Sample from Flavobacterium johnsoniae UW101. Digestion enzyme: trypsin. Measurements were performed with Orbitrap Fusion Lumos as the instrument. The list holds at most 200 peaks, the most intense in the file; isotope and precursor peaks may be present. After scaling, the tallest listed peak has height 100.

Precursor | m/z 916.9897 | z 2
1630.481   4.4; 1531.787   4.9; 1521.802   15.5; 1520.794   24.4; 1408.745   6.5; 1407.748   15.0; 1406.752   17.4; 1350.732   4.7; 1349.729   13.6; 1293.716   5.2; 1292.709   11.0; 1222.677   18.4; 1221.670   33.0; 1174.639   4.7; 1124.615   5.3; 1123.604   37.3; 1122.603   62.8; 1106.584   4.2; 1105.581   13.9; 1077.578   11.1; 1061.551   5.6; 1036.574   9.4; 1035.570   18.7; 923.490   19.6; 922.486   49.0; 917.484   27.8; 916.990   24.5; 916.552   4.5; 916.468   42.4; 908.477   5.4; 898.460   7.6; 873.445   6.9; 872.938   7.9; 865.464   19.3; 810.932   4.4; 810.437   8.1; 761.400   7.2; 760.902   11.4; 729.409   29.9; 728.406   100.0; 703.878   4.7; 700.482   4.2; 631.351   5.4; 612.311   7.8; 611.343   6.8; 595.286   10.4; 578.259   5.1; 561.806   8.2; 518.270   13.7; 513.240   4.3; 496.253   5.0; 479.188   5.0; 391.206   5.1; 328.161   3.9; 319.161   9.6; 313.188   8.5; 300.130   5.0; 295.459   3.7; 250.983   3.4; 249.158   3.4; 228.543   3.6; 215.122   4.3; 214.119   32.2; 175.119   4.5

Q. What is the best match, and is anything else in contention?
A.
- VNVNGGAVSLGHPLGASGAR	99%

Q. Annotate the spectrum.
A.
| m/z | ion |
|---|---|
| 175.119 | y1 |
| 214.119 | b2 |
| 215.122 | b2+i |
| 300.130 | internal NGGA |
| 313.188 | b3 |
| 328.161 | internal NVN |
| 518.270 | y6 |
| 561.806 | y12²⁺ |
| 595.286 | b7-NH3 |
| 611.343 | y13²⁺ |
| 612.311 | b7 |
| 631.351 | y7 |
| 703.878 | y16²⁺ |
| 728.406 | y8 |
| 729.409 | y8+i |
| 760.902 | y17²⁺ |
| 761.400 | y17²⁺+i |
| 810.437 | y18²⁺ |
| 810.932 | y18²⁺+i |
| 865.464 | y9 |
| 908.477 | parent-NH3²⁺ |
| 916.990 | parent²⁺ |
| 922.486 | y10 |
| 923.490 | y10+i |
| 1035.570 | y11 |
| 1036.574 | y11+i |
| 1077.578 | a12 |
| 1105.581 | b12 |
| 1106.584 | b12+i |
| 1122.603 | y12 |
| 1123.604 | y12+i |
| 1124.615 | y12+2i |
| 1221.670 | y13 |
| 1222.677 | y13+i |
| 1292.709 | y14 |
| 1293.716 | y14+i |
| 1349.729 | y15 |
| 1350.732 | y15+i |
| 1406.752 | y16 |
| 1407.748 | y16+i |
| 1408.745 | y16+2i |
| 1520.794 | y17 |
| 1521.802 | y17+i |

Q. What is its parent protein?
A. acetyl-CoA C-acetyltransferase (Fjoh_4612, A5FB08), residues 337 to 356.

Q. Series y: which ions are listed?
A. y1, y6, y7, y8, y9, y10, y11, y12, y13, y14, y15, y16, y17 and y18.

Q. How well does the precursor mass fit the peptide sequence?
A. The m/z should be 916.9899 in theory, so the error is -0.2 ppm.